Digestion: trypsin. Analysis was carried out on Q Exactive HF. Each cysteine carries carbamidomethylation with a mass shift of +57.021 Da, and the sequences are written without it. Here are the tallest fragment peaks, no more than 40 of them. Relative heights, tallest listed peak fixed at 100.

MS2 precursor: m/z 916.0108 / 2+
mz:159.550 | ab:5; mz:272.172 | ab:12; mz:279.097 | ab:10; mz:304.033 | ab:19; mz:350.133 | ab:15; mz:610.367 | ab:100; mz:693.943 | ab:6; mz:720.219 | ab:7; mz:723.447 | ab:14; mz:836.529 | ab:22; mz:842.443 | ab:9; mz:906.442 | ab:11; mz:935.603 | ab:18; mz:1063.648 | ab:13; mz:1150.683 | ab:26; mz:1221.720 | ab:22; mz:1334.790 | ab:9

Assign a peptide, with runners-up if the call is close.
YDAFLASQVLIPQIPR 0.99

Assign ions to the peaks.
* 610.367 = y5
* 1150.683 = y10
* 836.529 = y7
* 1221.720 = y11
* 935.603 = y8
* 350.133 = b3
* 723.447 = y6
* 1063.648 = y9
* 272.172 = y2
* 279.097 = b2
* 1334.790 = y12